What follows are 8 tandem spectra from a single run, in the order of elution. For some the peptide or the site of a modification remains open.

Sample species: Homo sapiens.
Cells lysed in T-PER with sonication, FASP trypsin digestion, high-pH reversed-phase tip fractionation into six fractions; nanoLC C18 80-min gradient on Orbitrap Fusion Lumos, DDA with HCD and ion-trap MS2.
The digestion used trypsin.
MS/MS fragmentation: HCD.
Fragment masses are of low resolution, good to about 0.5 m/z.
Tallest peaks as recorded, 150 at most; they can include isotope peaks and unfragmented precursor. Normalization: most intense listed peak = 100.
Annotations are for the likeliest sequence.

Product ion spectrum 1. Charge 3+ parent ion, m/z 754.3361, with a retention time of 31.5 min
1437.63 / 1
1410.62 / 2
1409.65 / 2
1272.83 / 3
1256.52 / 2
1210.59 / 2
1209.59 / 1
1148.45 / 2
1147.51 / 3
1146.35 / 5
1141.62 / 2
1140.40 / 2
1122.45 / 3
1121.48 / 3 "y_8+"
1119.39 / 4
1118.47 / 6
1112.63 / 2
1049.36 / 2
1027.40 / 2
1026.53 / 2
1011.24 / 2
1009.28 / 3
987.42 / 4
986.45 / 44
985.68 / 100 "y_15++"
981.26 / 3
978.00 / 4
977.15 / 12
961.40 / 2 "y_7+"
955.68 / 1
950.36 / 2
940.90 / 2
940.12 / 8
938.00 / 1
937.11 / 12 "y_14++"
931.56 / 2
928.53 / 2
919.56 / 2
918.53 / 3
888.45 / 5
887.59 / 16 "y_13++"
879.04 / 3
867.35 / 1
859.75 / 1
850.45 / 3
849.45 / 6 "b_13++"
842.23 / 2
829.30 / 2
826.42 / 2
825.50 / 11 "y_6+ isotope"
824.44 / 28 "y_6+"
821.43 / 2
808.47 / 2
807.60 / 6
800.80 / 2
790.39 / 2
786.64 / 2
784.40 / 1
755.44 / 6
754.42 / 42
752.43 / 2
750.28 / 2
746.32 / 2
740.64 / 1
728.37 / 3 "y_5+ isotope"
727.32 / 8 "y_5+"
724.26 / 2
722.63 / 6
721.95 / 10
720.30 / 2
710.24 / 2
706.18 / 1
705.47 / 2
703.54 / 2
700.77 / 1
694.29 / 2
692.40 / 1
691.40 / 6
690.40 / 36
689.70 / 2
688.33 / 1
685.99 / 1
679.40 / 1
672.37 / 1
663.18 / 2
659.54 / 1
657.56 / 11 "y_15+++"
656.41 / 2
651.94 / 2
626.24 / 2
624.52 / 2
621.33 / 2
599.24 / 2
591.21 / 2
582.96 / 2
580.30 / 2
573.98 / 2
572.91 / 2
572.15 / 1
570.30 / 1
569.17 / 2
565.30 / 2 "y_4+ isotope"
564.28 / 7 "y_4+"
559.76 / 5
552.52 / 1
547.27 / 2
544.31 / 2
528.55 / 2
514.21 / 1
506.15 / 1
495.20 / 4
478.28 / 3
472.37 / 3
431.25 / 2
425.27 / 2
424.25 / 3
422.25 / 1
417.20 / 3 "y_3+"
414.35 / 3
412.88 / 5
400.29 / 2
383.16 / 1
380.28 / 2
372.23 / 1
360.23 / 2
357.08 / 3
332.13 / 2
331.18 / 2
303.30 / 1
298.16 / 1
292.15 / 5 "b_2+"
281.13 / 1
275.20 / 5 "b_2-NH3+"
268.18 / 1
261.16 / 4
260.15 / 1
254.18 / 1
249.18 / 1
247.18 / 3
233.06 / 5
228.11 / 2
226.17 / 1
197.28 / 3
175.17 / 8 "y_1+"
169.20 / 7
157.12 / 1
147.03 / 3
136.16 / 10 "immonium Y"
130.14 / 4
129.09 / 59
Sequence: YKPVC(+57.02)NQVEC(+57.02)HPYFNQR with a sodium ion in place of a proton (+21.982 Da); the site is not settled - 90%

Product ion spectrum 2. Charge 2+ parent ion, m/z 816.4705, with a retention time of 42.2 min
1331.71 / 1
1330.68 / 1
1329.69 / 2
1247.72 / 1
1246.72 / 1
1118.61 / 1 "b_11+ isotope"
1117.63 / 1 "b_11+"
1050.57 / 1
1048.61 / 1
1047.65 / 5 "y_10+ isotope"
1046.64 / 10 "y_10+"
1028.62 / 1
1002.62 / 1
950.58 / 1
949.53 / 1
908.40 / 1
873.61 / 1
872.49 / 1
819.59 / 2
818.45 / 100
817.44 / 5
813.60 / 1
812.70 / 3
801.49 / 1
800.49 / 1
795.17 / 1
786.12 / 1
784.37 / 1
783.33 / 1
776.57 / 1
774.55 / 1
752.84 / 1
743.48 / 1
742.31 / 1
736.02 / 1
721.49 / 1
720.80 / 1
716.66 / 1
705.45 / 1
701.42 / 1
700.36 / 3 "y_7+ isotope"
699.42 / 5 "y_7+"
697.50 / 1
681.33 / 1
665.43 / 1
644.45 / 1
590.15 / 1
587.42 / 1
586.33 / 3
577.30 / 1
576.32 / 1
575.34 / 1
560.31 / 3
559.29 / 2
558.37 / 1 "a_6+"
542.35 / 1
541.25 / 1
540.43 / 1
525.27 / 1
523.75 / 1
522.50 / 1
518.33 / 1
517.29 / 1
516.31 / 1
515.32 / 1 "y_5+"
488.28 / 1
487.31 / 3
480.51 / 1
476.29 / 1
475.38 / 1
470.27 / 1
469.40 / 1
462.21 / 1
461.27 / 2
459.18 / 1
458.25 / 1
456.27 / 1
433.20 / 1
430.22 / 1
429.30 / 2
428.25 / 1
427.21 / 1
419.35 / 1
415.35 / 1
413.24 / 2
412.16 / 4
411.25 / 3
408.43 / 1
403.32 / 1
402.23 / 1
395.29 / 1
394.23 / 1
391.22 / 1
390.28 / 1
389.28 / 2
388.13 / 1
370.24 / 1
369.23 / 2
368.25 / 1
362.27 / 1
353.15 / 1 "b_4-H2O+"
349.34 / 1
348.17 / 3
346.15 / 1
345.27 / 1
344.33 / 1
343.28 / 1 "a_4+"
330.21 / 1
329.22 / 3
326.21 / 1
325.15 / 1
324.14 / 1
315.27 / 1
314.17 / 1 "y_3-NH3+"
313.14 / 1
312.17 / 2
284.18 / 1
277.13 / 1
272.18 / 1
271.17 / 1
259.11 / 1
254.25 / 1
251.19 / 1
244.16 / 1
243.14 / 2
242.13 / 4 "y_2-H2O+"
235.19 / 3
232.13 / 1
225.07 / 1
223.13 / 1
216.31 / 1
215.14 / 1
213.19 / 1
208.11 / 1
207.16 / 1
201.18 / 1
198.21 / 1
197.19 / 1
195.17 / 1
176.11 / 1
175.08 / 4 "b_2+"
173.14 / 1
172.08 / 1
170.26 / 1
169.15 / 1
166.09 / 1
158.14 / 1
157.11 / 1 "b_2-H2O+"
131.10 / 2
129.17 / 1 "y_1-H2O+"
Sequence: SSPVKSSLFLAPSALK - 30%; alternatively something unlisted - 70%

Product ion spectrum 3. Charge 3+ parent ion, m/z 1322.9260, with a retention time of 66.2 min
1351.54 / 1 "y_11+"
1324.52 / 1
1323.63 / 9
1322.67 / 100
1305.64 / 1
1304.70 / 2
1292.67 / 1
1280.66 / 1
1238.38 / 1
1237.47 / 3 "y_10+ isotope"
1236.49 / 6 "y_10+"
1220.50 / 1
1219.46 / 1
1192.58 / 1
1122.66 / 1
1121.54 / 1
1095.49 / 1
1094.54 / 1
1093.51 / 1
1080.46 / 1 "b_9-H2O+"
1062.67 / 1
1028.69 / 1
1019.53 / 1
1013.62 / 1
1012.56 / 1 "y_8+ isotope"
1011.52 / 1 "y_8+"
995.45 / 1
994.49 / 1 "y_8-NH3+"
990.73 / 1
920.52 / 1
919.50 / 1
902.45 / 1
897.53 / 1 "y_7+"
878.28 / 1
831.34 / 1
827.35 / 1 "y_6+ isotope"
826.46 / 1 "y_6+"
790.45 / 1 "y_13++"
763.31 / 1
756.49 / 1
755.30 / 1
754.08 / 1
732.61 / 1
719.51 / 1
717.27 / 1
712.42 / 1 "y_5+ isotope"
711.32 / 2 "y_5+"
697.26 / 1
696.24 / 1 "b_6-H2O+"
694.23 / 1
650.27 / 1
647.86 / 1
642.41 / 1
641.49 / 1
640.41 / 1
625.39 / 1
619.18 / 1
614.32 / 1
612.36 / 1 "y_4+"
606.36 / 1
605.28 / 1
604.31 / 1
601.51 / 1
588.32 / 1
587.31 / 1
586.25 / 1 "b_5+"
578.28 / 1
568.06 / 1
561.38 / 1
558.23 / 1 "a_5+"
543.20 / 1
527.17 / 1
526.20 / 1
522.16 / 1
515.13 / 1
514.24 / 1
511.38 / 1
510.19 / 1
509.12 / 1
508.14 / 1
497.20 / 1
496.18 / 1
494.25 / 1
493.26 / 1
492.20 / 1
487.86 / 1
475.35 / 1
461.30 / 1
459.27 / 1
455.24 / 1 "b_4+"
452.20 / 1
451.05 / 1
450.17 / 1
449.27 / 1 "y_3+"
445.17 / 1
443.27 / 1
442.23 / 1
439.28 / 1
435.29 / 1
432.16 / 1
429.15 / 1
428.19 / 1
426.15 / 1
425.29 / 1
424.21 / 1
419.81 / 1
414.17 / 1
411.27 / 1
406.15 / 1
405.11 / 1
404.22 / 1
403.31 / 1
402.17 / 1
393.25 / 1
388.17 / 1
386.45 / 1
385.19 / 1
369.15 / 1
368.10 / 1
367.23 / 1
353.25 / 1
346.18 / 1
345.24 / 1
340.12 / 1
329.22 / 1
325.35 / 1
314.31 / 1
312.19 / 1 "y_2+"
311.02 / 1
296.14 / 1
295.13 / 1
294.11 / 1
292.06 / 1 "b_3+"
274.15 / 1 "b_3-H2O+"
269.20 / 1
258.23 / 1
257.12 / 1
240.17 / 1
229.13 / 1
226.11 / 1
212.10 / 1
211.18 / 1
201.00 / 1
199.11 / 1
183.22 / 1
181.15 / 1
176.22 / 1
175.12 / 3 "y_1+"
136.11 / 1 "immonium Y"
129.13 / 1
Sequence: GSM(+15.99)YMQQQQPLLSTQDFNMAADIDPQNADVYHHR isolated at M+1 - 65%; alternatively GSMYM(+15.99)QQQQPLLSTQDFNMAADIDPQNADVYHHR isolated at M+1 - 20%

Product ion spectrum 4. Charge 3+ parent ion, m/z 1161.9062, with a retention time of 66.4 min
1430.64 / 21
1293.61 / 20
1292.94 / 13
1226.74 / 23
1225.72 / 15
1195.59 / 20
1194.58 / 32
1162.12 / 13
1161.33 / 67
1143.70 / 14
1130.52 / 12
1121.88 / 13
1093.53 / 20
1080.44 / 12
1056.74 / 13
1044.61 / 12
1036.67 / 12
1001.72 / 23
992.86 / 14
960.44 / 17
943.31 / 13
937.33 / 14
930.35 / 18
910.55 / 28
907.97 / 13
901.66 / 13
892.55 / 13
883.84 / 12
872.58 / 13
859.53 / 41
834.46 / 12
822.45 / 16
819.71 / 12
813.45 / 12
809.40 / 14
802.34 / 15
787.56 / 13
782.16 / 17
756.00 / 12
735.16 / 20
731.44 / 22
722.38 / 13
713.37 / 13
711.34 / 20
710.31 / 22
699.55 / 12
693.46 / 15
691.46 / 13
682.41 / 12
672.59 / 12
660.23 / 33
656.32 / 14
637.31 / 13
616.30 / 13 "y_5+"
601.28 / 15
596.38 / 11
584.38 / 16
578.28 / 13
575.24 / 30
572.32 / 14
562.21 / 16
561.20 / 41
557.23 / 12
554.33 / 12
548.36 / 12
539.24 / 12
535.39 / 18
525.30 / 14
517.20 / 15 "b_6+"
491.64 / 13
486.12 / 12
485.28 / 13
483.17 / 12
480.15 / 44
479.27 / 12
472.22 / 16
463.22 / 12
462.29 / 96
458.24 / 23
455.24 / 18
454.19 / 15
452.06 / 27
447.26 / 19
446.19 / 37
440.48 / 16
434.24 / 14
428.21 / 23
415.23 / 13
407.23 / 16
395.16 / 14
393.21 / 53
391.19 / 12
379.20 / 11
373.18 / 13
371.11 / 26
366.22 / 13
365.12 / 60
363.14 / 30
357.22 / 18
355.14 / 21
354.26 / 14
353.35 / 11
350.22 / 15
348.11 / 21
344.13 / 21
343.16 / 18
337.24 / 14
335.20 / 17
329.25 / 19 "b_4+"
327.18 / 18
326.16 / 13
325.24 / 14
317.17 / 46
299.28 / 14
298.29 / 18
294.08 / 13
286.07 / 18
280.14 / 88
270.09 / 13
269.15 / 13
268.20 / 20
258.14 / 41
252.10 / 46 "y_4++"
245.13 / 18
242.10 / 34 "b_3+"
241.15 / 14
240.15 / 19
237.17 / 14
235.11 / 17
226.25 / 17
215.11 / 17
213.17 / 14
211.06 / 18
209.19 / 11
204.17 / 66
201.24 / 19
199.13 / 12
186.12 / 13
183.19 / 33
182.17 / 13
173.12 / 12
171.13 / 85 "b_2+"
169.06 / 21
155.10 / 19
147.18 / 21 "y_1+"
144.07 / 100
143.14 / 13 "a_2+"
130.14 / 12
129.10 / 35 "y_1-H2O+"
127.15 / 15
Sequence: GIASGMAYLHSM(+15.99)C(+57.02)IIHRDLNSHNC(+57.02)LIKLDK - 15%; alternatively TLAGHSKWITGLSWEPLHANPEC(+57.02)RYVASSSK isolated at M+1 - 10%; alternatively something unlisted - 75%

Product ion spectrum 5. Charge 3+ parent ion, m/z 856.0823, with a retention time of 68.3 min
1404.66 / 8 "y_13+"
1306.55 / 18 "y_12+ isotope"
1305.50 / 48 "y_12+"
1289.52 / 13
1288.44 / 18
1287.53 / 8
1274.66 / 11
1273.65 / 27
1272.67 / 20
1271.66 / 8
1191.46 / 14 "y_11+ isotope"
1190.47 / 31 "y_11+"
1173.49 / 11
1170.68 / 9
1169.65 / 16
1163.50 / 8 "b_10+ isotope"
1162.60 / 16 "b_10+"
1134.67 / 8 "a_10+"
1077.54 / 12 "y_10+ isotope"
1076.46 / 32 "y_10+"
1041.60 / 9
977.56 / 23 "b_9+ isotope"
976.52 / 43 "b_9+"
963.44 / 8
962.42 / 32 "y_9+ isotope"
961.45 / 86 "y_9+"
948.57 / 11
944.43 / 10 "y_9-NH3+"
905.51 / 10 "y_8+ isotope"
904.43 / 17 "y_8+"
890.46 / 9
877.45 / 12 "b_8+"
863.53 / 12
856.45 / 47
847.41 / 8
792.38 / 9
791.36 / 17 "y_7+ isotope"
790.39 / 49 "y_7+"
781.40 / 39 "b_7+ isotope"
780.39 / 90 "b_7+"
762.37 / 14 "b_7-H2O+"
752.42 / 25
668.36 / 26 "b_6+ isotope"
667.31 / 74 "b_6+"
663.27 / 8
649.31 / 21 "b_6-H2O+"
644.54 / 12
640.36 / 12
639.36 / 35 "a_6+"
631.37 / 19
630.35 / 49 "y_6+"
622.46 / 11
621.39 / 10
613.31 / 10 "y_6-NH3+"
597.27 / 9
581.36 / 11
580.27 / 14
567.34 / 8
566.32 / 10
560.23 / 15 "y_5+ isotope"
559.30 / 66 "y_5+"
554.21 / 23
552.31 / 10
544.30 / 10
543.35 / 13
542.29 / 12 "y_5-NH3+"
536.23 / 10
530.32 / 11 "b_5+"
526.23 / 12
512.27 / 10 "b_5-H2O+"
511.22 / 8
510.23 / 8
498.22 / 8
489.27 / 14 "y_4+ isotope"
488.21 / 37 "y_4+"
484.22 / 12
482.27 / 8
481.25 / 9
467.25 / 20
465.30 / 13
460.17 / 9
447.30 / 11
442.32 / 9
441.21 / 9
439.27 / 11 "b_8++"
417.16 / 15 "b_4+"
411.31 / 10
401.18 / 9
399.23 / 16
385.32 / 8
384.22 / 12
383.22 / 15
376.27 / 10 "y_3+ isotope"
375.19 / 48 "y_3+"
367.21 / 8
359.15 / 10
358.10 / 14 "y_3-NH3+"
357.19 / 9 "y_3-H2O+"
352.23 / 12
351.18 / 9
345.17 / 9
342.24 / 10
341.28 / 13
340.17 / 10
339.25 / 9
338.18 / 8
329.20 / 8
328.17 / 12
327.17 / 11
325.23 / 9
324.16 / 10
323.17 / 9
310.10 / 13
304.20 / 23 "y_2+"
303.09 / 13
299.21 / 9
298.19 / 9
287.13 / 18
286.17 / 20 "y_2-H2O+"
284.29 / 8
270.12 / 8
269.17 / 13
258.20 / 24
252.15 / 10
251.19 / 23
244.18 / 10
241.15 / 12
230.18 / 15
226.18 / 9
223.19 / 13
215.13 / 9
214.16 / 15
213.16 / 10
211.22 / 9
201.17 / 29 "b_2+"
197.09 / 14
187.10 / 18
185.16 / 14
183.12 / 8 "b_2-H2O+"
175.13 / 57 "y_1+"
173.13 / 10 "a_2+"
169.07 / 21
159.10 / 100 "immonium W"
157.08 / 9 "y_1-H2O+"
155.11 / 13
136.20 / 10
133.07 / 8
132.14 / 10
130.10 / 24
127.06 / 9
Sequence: LSDTLHLPVWVDNDGNC(+57.02)AALAER - 99%
Mods: carbamidomethylation on C17 | Molecular formula: C110H172N32O37S | Monoisotopic mass: 2565.2282 Da | Precursor error: -1.2 ppm | Cleavages seen: 20 of 22 | Order not shown by the fragments: L1-S2, D3-T4

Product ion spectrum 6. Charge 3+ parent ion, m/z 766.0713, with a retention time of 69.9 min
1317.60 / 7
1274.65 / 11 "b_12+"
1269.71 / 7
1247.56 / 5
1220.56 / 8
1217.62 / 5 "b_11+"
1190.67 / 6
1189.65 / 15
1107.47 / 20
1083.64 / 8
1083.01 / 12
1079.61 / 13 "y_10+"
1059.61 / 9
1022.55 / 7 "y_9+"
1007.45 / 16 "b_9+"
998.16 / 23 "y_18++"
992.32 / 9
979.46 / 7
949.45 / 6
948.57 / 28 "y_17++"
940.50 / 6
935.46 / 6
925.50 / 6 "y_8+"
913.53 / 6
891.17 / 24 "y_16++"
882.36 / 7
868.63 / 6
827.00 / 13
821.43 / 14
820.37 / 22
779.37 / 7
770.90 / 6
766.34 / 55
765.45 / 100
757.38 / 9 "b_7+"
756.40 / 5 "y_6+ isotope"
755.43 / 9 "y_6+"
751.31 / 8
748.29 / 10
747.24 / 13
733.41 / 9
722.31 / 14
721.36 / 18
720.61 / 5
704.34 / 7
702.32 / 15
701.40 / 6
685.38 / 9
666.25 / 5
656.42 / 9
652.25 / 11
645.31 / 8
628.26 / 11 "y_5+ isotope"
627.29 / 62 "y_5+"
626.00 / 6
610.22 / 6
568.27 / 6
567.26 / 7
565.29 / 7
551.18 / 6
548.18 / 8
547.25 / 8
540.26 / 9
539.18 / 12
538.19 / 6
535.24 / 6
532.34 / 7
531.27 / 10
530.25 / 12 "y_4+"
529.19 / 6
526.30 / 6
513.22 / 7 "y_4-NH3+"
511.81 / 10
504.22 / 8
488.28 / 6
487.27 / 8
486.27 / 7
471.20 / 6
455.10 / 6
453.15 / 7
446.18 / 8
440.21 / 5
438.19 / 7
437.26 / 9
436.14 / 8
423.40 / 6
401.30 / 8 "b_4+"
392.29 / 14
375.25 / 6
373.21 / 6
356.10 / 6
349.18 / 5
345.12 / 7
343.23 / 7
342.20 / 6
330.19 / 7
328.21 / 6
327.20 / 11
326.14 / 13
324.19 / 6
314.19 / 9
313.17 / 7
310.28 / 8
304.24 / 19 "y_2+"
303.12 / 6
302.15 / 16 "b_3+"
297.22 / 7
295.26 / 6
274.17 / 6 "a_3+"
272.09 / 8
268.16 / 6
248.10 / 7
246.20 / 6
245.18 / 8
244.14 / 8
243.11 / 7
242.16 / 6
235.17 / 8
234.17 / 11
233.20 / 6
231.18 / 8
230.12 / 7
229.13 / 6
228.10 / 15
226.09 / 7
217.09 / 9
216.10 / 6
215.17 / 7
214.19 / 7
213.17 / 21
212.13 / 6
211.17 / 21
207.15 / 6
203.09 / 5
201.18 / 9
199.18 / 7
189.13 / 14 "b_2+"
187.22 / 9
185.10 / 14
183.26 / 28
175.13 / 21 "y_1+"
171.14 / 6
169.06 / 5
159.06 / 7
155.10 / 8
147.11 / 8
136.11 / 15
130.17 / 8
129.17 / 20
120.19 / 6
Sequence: MGLVDQLVEPLGPGLKPPEER with a sodium ion in place of a proton (+21.982 Da) (unlocalised) - 90%

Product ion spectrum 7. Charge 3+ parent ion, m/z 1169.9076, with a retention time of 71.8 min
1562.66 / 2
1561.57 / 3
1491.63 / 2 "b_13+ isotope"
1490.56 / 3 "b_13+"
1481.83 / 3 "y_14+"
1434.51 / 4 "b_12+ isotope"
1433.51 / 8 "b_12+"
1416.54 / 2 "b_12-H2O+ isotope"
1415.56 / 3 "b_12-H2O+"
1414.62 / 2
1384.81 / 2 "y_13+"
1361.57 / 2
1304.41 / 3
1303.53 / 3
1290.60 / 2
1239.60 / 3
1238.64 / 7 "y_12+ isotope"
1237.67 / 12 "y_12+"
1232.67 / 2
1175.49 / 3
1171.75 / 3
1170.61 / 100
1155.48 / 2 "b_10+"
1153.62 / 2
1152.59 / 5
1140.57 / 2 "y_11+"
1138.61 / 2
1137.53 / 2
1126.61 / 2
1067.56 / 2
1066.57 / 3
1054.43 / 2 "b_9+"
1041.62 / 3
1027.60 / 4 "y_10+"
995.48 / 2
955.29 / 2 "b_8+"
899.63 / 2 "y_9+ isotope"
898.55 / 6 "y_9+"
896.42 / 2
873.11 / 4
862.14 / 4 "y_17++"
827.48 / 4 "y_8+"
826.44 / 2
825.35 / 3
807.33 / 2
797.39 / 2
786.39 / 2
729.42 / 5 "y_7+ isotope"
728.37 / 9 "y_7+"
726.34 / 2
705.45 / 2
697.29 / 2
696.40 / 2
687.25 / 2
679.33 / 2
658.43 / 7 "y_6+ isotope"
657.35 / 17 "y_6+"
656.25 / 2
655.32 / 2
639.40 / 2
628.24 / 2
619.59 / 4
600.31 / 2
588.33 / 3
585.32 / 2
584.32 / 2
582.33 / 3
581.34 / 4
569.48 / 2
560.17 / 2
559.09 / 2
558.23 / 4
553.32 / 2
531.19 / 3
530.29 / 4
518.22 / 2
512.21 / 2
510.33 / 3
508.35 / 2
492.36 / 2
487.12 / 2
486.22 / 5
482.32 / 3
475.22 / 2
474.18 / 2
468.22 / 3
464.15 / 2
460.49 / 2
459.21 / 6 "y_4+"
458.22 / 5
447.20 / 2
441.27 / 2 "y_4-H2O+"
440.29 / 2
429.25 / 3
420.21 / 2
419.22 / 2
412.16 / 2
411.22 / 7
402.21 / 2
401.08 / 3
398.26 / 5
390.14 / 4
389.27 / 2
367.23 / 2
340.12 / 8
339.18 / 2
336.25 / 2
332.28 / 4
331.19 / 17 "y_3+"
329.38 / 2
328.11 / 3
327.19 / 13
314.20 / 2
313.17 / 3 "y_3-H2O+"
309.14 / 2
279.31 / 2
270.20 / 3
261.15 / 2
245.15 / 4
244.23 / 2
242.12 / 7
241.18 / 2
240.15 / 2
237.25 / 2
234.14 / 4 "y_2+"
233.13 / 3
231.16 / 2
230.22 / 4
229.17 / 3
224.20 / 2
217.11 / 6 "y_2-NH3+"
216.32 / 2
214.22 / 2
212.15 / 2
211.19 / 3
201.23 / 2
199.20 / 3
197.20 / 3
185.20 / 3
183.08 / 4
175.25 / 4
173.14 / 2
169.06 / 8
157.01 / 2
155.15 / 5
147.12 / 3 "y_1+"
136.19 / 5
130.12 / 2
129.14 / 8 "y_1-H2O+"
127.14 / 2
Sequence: EEGPYEVEVTYDGVPVPGSPFPLEAVAPTKPSK and a sodium ion in place of a proton (+21.982 Da), position not fixed by the fragments - 90%

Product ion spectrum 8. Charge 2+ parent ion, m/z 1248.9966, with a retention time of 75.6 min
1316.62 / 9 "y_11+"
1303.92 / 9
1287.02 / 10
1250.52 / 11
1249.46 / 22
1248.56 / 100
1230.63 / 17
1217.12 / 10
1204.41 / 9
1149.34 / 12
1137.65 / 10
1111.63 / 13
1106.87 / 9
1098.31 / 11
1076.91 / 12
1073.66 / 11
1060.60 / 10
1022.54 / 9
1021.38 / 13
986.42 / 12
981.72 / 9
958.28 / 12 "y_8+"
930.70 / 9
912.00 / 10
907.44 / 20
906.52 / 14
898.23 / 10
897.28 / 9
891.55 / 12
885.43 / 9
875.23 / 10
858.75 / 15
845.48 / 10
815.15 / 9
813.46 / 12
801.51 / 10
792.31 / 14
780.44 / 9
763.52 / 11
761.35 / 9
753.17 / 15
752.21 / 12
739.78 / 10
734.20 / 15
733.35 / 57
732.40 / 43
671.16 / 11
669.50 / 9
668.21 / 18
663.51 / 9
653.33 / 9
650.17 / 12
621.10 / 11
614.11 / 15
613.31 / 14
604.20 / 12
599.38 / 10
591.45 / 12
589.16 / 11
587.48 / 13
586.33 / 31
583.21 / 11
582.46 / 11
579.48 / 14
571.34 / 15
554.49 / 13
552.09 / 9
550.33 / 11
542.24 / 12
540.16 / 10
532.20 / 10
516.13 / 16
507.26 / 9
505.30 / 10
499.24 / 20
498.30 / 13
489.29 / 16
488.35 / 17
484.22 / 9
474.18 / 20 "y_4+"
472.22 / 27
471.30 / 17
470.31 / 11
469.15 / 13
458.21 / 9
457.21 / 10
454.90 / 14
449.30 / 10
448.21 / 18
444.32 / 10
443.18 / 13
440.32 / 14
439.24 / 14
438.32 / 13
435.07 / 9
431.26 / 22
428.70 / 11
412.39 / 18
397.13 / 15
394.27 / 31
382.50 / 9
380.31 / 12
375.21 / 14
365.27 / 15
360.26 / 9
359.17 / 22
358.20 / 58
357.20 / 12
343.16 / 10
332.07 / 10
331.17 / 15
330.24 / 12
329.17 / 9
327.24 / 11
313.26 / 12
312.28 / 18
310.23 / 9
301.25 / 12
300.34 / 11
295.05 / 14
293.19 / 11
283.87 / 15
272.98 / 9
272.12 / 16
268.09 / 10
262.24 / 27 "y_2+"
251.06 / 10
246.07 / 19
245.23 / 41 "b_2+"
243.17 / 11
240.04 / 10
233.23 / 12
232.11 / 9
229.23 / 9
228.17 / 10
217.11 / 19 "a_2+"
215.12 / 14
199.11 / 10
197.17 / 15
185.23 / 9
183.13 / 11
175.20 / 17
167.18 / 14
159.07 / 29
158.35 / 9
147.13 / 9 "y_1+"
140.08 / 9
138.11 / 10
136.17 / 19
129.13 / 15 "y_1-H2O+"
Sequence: IMSC(+57.02)SPDTQC(+57.02)SRDHSMEDPDK isolated at M+1 - 55%; alternatively something unlisted - 45%